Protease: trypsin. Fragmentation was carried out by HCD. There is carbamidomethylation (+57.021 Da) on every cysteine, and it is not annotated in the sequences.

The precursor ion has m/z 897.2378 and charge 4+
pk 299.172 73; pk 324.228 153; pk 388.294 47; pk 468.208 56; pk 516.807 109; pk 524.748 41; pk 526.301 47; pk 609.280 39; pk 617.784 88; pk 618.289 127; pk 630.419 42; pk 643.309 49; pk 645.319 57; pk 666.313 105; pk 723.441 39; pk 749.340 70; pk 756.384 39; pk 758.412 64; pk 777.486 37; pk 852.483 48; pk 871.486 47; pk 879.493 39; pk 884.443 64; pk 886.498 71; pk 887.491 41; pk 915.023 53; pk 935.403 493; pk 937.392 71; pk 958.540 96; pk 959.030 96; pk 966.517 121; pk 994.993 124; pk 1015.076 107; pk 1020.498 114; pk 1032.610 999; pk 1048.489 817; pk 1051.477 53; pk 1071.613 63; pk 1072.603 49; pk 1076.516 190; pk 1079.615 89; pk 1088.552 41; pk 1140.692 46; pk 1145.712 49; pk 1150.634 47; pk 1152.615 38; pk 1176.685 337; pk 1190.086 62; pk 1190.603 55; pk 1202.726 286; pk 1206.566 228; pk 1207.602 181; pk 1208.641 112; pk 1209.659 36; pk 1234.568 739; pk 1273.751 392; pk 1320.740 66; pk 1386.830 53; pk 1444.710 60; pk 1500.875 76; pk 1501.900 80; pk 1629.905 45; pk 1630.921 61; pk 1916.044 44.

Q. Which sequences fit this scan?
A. NAREFMGELWPLLLSAQENIAGIPSAFLELKK
Estimated confidence: 99%
Runners-up: none

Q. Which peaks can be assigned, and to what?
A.
mz,ion
299.172,int. NIA
324.228,int. PLL
388.294,y3
468.208,b8^2
516.807,y9^2
524.748,b9^2
609.280,b10-NH3^2
617.784,b10^2
618.289,b10^2+i
630.419,y5
666.313,b11^2
749.340,b6
777.486,y6
879.493,y16^2
915.023,y17^2
935.403,b8
958.540,y18^2
1015.076,y19^2
1020.498,a9
1032.610,y9
1048.489,b9
1071.613,y20^2
1176.685,y22^2
1202.726,y11
1206.566,a10
1234.568,b10
1273.751,y12
1386.830,y13
1444.710,b12
1500.875,y14
1629.905,y15
1630.921,y15+i
1916.044,y18

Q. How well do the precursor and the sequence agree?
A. The m/z calculates to 897.2339, so the error is +4.3 ppm.

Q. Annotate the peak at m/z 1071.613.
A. Identity of m/z 1071.613: y20^2 - the last 20 residues (LLSAQENIAGIPSAFLELKK), charge 2+.

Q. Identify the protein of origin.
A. Serine/arginine repetitive matrix protein 1 (SRRM1, Q8IYB3), residues 97 to 128.

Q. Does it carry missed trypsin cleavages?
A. 2, located after R3 and K31.